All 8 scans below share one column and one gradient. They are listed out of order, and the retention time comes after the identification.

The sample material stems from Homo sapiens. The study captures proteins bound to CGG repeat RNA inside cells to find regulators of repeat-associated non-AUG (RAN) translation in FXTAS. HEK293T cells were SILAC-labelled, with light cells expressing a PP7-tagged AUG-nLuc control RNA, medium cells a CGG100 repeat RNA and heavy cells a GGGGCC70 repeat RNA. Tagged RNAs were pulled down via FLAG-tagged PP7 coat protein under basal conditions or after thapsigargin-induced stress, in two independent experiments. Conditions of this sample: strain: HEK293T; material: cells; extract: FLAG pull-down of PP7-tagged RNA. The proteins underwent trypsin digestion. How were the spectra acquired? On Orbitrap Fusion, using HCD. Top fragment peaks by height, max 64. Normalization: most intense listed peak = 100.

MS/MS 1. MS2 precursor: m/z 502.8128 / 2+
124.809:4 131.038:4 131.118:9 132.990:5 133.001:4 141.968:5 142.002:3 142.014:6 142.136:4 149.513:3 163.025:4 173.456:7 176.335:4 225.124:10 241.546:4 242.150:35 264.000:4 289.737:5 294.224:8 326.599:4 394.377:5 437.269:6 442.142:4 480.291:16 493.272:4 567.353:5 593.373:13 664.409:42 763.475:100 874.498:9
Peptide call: LQVALGELR[+6.0201] (near certain, 99%)
Annotated peaks:
225.12 → b2-NH3
242.15 → b2
294.22 → y2
437.27 → y8-H2O²⁺
480.29 → y4
593.37 → y5
664.41 → y6
763.48 → y7
874.50 → y8-NH3
RT: 115.5 min

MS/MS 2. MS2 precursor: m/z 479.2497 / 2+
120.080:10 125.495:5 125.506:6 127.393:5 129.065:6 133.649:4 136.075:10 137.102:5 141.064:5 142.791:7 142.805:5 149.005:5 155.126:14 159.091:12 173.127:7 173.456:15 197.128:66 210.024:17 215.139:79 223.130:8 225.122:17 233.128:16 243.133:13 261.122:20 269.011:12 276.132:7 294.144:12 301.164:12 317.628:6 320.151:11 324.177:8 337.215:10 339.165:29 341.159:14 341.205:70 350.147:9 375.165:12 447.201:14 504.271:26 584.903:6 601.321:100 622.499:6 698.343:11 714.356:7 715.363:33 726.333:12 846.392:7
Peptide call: ELNPYWK[+8.0142] (near certain, 99%)
Annotated peaks:
136.08 → Y immonium
155.13 → y1
159.09 → W immonium
215.14 → a2
225.12 → b2-H2O
233.13 → internal-PY-CO
243.13 → b2
261.12 → internal-PY
301.16 → y4²⁺
324.18 → y2-NH3
339.17 → b3-H2O
341.21 → y2
350.15 → internal-YW
375.17 → internal-NPY
447.20 → internal-PYW
504.27 → y3
601.32 → y4
698.34 → y5-NH3
715.36 → y5
RT: 102.4 min

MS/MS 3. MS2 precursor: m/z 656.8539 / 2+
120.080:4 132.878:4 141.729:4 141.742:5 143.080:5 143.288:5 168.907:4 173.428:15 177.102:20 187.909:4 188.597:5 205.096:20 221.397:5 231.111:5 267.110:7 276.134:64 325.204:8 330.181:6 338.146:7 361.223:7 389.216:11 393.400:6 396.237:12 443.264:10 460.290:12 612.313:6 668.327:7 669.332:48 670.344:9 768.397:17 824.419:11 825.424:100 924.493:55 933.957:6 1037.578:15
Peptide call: GFALVGVGSEASSK[+4.0251] (near certain, 99%)
Annotated peaks:
120.08 → F immonium
177.10 → a2
205.10 → b2
276.13 → b3
325.20 → y3
361.22 → a4
389.22 → b4
396.24 → y4
612.31 → y6
669.33 → y7
768.40 → y8
825.42 → y9
924.49 → y10
1037.58 → y11
RT: 113.1 min

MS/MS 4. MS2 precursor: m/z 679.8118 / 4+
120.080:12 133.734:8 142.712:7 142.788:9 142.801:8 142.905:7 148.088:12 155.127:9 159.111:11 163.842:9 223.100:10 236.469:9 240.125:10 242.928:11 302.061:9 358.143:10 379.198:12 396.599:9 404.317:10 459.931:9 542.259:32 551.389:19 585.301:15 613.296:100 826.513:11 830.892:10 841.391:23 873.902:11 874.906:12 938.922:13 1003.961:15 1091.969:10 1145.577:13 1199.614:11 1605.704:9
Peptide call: R[+10.0083]PDYAPMESSDEEDEEFQFIK[+8.0142]K[+8.0142] (near certain, 99%)
Annotated peaks:
120.08 → F immonium
155.13 → y1
358.14 → internal-PME
379.20 → b3
404.32 → y3
542.26 → b4
551.39 → y4
585.30 → a5
613.30 → b5
826.51 → y6
841.39 → b7
873.90 → y14²⁺
1199.61 → y9
RT: 113.3 min

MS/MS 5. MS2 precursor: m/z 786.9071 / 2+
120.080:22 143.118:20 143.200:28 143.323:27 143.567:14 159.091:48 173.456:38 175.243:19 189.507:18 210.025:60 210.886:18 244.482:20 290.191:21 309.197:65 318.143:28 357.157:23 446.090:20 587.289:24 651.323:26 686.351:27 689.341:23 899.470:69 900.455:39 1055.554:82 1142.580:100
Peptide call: YGPLSGVNVVYDQR[+6.0201] (near certain, 99%)
Annotated peaks:
309.20 → y2
318.14 → b3
587.29 → y4
686.35 → y5
899.47 → y7
1055.55 → y9
1142.58 → y10
RT: 124.3 min

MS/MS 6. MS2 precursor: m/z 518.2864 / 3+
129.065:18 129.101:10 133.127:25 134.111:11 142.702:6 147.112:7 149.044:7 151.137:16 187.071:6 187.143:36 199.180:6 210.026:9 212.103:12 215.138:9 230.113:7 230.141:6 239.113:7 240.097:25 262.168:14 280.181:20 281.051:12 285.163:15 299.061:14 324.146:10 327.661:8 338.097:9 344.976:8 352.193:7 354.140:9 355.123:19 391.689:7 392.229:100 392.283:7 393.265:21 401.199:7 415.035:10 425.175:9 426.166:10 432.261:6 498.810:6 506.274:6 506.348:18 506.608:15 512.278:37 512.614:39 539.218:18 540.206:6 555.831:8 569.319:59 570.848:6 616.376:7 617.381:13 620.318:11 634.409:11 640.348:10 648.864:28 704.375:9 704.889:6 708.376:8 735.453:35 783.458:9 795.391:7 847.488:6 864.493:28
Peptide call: QQDANK[+4.0251]ETQLLEK[+4.0251] (near certain, 99%)
Annotated peaks:
133.13 → y1-H2O
134.11 → y1-NH3
151.14 → y1
187.07 → internal-DA
212.10 → internal-TQ-H2O
230.11 → internal-TQ
239.11 → b2-H2O
240.10 → b2-NH3
262.17 → y2-H2O
280.18 → y2
354.14 → b3-H2O
355.12 → b3-NH3
393.27 → y3
425.18 → b4-H2O
426.17 → b4-NH3
498.81 → y8²⁺
506.35 → y4
512.28 → prec-H2O³⁺
512.61 → prec-NH3³⁺
539.22 → b5-H2O
540.21 → b5-NH3
555.83 → y9²⁺
617.38 → y5-NH3
634.41 → y5
640.35 → y11-NH3²⁺
648.86 → y11²⁺
704.38 → y12-NH3²⁺
735.45 → y6
864.49 → y7
RT: 73.1 min

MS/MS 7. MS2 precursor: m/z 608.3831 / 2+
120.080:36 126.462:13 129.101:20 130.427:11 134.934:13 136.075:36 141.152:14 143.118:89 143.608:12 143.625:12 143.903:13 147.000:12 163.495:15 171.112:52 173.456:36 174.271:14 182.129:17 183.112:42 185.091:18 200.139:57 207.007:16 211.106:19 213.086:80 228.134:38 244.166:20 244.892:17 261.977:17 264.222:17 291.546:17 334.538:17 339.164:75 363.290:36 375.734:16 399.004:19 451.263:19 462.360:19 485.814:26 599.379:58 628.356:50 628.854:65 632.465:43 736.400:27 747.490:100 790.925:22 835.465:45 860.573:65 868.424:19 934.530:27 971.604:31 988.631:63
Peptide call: QVQIDGLVVLK[+4.0251] (near certain, 99%)
Annotated peaks:
143.12 → internal-GL-CO
171.11 → internal-GL
200.14 → a2
211.11 → b2-NH3
228.13 → b2
264.22 → y2
339.16 → b3-NH3
363.29 → y3
451.26 → b4-H2O
462.36 → y4
485.81 → y9-H2O²⁺
599.38 → prec-H2O²⁺
632.47 → y6
736.40 → b7-H2O
747.49 → y7
835.47 → b8-H2O
860.57 → y8
934.53 → b9-H2O
971.60 → y9-NH3
988.63 → y9
RT: 143.2 min

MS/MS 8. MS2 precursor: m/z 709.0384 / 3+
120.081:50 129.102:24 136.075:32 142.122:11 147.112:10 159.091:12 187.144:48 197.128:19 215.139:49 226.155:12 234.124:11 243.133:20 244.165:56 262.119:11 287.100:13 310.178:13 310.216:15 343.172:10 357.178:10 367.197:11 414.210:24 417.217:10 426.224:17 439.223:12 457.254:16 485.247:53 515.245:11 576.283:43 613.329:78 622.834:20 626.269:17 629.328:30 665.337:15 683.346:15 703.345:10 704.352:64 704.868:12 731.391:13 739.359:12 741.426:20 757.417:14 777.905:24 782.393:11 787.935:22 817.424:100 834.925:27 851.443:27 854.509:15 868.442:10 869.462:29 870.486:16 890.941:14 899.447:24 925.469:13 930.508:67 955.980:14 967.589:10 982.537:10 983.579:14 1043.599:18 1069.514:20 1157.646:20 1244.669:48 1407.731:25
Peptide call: LTLENFYSNLILQHEER[+6.0201] (near certain, 99%)
Annotated peaks:
120.08 → F immonium
136.08 → Y immonium
187.14 → a2
197.13 → b2-H2O
215.14 → b2
234.12 → internal-NF-CO
243.13 → internal-LE
262.12 → internal-NF
310.18 → y2
310.22 → b3-H2O
357.18 → internal-LEN
439.22 → y3
576.28 → y4
622.83 → y10²⁺
777.91 → y12²⁺
817.42 → y6
834.93 → y13²⁺
890.94 → y14-NH3²⁺
899.45 → y14²⁺
930.51 → y7
955.98 → y15²⁺
1043.60 → y8
1157.65 → y9
1244.67 → y10
1407.73 → y11
RT: 147.3 min